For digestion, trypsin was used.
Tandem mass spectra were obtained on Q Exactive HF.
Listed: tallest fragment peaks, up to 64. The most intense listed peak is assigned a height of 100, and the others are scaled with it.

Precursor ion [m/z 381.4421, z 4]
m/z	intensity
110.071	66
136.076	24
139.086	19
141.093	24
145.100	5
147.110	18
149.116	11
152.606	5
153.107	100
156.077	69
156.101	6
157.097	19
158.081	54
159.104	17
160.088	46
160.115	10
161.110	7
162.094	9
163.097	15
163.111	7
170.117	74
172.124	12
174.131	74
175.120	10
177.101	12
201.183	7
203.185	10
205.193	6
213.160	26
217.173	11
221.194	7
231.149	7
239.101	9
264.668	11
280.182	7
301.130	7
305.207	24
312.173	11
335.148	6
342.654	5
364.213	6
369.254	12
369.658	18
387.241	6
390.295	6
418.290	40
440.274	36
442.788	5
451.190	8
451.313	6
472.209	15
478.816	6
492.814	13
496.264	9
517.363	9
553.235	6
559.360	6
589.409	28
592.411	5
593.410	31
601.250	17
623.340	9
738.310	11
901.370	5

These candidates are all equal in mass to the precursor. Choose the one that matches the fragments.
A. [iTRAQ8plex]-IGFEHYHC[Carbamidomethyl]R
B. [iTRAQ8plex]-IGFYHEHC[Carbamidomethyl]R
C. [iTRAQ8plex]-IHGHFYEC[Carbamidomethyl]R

B, i.e. [iTRAQ8plex]-IGFYHEHC[Carbamidomethyl]R.

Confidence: high, 99%
What each peak is:
y1 175.120
y2 335.148
y3 472.209
y4 601.250
y4^2 301.130
y5 738.310
y5^2 369.658
y6 901.370
y6^2 451.190
y8^2 553.235
b1 418.290
H immonium 110.071
Y immonium 136.076